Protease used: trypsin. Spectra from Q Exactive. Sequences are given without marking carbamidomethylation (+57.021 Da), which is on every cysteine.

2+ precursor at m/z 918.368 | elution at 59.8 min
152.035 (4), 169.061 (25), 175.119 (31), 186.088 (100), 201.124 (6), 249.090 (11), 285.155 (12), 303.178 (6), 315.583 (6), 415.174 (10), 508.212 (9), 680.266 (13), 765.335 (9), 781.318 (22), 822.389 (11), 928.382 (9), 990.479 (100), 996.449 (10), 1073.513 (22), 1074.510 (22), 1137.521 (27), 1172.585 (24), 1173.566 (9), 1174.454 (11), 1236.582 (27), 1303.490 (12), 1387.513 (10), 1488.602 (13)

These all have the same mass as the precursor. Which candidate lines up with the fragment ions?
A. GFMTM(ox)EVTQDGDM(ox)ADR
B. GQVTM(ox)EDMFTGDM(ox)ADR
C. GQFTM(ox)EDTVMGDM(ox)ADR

B, GQVTM(ox)EDMFTGDM(ox)ADR.

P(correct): 99%
Labelled peaks: y1 (175.119), y4 (508.212), y6 (680.266), y7 (781.318), y8 (928.382), y10 (1174.454), y11 (1303.490), b2 (186.088), b3 (285.155), b2-NH3 (169.061), internal-VT (201.124), internal-TM(ox) (249.090)